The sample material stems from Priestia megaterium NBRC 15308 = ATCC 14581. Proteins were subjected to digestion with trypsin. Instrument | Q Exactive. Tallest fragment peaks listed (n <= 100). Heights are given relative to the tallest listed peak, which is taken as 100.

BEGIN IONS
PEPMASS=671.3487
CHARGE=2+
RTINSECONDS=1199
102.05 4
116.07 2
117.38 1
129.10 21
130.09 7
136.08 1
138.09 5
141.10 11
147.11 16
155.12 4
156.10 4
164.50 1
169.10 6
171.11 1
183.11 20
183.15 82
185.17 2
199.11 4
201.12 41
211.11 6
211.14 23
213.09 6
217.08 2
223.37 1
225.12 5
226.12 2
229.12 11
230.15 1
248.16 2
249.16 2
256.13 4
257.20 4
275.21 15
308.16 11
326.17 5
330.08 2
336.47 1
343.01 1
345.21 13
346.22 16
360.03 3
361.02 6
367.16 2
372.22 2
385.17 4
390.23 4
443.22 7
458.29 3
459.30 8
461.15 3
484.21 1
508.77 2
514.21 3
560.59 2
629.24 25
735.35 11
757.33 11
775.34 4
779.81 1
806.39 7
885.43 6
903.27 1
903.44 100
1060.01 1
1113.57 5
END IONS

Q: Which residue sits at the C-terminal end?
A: The residue is lysine (K).

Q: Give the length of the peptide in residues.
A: The peptide is 12 residues long.

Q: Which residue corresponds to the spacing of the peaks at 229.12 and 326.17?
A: For a gap of 97.05, the match is proline (P), with residue mass 97.05.

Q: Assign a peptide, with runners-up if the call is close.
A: EVPLPASEEDKK [99%]

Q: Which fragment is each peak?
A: 102.05 a1; 129.10 y1-H2O; 130.09 y1-NH3; 141.10 PA-CO internal; 147.11 y1; 169.10 PA internal; 183.15 PL-CO internal; 201.12 a2; 211.11 b2-H2O; 211.14 PL internal; 217.08 SE internal; 229.12 b2; 256.13 PAS internal; 257.20 y2-H2O; 275.21 y2; 308.16 b3-H2O; 326.17 b3; 372.22 y3-H2O; 385.17 PASE internal; 390.23 y3; 443.22 y8-H2O^2; 461.15 SEED internal; 508.77 y9^2; 514.21 PASEE internal; 629.24 PASEED internal; 735.35 y6; 806.39 y7; 885.43 y8-H2O; 903.44 y8; 1113.57 y10

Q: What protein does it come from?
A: Peptide deformylase (def, A0A0B6A8E8), residues 21 to 32.

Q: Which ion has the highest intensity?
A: The annotation at m/z 903.44 is y8, which stands for the last 8 residues (PASEEDKK), charge 1+.

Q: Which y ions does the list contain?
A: y1, y2, y3, y6, y7, y8, y9 and y10.

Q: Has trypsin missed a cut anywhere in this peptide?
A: Yes, 1; the enzyme did not cut after K11.